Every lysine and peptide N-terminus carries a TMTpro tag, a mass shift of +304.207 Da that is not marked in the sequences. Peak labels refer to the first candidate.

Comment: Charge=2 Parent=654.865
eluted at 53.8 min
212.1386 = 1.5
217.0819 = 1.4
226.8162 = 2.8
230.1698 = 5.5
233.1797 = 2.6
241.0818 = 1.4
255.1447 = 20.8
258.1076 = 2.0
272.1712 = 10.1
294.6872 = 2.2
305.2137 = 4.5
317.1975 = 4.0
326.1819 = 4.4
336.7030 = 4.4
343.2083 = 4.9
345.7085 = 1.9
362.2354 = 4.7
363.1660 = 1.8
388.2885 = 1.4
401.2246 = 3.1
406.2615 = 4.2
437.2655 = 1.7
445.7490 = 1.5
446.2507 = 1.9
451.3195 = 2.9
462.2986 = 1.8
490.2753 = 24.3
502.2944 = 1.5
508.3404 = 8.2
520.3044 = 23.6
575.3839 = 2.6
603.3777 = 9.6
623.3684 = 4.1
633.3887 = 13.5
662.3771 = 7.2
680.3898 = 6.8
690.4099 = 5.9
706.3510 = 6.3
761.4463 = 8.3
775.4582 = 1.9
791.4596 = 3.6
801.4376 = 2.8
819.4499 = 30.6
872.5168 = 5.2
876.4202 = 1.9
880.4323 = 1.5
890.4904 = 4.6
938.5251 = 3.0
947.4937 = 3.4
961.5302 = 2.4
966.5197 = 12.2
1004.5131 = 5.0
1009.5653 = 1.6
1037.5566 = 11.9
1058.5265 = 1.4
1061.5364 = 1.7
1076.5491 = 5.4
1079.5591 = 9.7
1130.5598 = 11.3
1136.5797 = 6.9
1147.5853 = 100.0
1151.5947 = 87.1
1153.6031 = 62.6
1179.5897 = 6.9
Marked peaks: y2 +PR = 272.17; y3 +A = 343.21; y4 +F = 490.28; y6 +SE = 706.35; y8 +QI = 947.49; b1 +G = 362.24; b3 +QI = 603.38; b4 +S = 690.41; b5 +E = 819.45; b6 +F = 966.52; b7 +A = 1037.56; y2-NH3 = 255.14; y3-NH3 = 326.18; b5-H2O = 801.44; a2 = 462.30; a3 = 575.38; a5 = 791.46; a6 = 938.53; a7 = 1009.57; whole tag = 305.21
Best candidate: GQISEFAPR - very strong, 99%
Mods: only the fixed ones
Bonds covered: 6 of 8
Species: Bdellovibrio bacteriovorus
Residues the ladder does not order: Q2-I3, P8-R9

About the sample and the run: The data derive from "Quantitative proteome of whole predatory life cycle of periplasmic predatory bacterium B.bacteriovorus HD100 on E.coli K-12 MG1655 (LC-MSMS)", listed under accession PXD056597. The sample was sourced from Bdellovibrio bacteriovorus HD100. Conditions of this sample: strain: HD100 and K-12 MG1655; material: cell pellet; genotype: wild type; medium: Ca/HEPES buffer. Digestion: trypsin. The mass spectrometer used for acquisition was Orbitrap Fusion Lumos.